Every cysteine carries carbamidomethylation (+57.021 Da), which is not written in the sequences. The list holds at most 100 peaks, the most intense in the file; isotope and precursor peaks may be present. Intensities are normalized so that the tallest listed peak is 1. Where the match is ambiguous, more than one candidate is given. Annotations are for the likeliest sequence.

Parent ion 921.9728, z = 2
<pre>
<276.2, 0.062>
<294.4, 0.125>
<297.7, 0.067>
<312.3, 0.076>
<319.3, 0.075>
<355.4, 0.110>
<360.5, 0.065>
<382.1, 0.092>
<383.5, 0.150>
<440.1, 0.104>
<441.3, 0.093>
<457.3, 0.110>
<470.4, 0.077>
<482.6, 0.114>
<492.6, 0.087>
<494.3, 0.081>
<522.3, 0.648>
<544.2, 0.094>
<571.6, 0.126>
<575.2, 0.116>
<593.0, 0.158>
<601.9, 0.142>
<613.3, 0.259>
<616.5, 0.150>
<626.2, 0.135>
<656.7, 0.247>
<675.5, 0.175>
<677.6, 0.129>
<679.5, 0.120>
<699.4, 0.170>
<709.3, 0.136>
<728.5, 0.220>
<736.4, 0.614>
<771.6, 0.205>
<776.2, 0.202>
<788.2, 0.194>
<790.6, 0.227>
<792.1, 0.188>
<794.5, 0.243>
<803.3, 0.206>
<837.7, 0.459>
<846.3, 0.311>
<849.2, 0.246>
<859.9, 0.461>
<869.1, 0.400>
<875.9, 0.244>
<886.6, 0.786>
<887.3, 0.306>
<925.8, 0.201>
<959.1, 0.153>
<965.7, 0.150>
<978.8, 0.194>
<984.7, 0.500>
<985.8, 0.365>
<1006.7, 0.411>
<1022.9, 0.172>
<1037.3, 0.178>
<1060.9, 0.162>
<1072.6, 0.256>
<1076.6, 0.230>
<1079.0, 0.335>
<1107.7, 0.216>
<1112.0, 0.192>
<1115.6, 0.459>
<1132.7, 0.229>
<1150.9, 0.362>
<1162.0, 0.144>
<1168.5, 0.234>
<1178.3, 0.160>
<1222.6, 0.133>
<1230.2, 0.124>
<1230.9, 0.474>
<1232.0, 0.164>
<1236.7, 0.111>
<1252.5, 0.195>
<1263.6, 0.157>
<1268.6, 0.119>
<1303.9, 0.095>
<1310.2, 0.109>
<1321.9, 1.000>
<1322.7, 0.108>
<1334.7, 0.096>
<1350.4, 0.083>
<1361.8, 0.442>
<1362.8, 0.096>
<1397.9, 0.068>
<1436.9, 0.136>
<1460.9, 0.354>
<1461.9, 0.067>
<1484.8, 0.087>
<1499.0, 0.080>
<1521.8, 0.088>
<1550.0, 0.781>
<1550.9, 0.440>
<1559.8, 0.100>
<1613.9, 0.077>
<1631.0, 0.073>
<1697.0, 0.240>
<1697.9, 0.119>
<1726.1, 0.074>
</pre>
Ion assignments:
294.4,y2
522.3,y4
736.4,y6
837.7,y7
984.7,y8
1115.6,y9
1230.9,y10
1361.8,y11
1460.9,y12
1559.8,y13
1631.0,y14
383.5,b4
482.6,b5
728.5,b7
1006.7,b9
1107.7,b10
1321.9,b12
1436.9,b13
1550.0,b14
1697.0,b15
276.2,y2-H2O
1613.9,y14-NH3
1726.1,y15-H2O
1303.9,b12-H2O
355.4,a4
985.8,y8 isotope
1232.0,y10 isotope
1322.7,b12 isotope
1362.8,y11 isotope
1461.9,y12 isotope
1550.9,b14 isotope
1697.9,b15 isotope
Call: VIAVVMDMFTDVDIFK
Confidence: 99%
Also possible: none
PTMs: none | Formula: C85H135N17O24S2 | Precursor error: +0.2 ppm | Protein match: Protein FAM83G (FAM83G, A6ND36) | Location: 175-190 | Organism: Homo sapiens

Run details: The sample was taken from Homo sapiens. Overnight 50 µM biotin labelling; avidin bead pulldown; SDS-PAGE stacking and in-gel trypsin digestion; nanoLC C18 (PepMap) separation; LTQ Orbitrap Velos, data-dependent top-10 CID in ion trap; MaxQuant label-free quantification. Sample conditions: strain: MDA-MB-231; material: cells; extract: avidin pulldown of biotinylated proteins. For digestion, trypsin was used. Measured on LTQ Orbitrap Velos. Fragment masses are of low resolution, good to about 0.5 m/z.